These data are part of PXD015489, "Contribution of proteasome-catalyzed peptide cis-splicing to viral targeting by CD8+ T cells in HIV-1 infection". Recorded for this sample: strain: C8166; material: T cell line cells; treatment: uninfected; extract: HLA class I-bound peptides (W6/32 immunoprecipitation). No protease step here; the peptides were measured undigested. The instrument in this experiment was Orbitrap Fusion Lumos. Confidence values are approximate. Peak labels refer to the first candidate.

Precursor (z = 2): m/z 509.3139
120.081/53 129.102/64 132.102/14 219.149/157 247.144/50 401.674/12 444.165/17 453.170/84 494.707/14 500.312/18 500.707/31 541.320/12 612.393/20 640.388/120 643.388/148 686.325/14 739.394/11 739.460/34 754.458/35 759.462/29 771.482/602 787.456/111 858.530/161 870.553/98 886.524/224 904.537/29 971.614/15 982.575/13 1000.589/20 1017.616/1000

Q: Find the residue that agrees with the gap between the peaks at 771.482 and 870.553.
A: Observed difference: 99.071. Matching residue: valine (V). Residue mass: 99.068.

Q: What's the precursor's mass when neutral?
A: 1016.613 Da, calculated as (m/z − 1.00728) × 2.

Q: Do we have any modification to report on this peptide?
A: Nope.

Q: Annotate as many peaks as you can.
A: 132.10 y1 +L | 643.39 y6 | 771.48 y7 +K | 870.55 y8 +V | 247.14 b2 +FV | 787.46 b7 | 886.52 b8 +V | 754.46 y7-NH3 | 219.15 a2 | 759.46 a7 | 858.53 a8 | 500.31 precursor-H2O²⁺ | 1017.62 precursor | 120.08 immonium F

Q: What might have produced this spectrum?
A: {"FVKGRQAVL": "99%"}

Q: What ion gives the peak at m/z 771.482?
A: The peak at m/z 771.482 is the ion y7, which here means the last 7 residues (KGRQAVL), charge 1+.

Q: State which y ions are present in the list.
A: y1, y6, y7 and y8.